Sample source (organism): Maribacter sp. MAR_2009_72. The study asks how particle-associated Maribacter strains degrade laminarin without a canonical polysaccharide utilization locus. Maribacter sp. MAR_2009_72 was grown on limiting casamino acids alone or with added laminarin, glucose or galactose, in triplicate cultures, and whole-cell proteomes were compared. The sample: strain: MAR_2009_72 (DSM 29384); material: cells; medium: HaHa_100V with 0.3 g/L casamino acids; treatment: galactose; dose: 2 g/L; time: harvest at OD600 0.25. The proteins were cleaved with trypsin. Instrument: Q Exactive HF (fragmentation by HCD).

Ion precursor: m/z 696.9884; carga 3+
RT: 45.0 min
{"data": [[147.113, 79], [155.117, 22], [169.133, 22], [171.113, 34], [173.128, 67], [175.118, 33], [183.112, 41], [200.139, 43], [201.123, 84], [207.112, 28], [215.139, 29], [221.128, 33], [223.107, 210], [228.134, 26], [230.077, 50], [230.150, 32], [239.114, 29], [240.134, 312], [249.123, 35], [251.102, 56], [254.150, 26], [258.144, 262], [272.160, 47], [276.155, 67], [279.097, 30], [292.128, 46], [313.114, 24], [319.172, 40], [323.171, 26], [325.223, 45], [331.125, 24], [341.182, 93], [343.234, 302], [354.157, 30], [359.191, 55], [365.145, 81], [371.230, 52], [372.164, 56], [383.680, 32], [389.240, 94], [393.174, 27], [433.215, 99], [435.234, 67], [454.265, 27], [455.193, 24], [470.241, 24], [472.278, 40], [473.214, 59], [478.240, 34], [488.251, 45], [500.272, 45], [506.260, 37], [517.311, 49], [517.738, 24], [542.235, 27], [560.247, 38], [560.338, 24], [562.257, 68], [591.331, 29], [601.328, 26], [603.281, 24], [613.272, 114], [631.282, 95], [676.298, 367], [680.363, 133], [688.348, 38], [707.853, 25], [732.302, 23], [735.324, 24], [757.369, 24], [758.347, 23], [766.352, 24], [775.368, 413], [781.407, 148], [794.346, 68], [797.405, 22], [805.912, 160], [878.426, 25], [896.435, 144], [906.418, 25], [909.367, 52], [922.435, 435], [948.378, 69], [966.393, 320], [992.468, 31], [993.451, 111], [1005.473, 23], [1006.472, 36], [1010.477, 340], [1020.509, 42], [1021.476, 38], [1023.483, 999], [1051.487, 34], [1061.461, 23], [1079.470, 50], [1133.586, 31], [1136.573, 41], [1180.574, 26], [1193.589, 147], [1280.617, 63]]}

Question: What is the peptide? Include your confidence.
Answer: SFHTSAYDGLNDTYQLEK
Probability correct: 99%

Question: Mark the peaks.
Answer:
m/z 147.11: y1
m/z 207.11: a2
m/z 258.14: y2-H2O
m/z 276.16: y2
m/z 313.11: internal NDT-H2O
m/z 331.13: internal NDT
m/z 354.16: b3-H2O
m/z 371.23: y3-H2O
m/z 372.16: b3
m/z 389.24: y3
m/z 393.17: internal TYQ
m/z 455.19: b8++
m/z 473.21: b4
m/z 500.27: y4-NH3
m/z 506.26: internal TYQL
m/z 542.24: b5-H2O
m/z 560.25: b5
m/z 613.27: b6-H2O
m/z 631.28: b6
m/z 680.36: y5
m/z 766.35: a7
m/z 781.41: y6
m/z 794.35: b7
m/z 878.43: y7-H2O
m/z 896.44: y7
m/z 909.37: b8
m/z 948.38: b9-H2O
m/z 966.39: b9
m/z 992.47: y8-H2O
m/z 993.45: y8-NH3
m/z 1010.48: y8
m/z 1051.49: a10
m/z 1061.46: b10-H2O
m/z 1079.47: b10
m/z 1180.57: y10

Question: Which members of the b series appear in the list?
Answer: b3, b4, b5, b6, b7, b8, b9 and b10.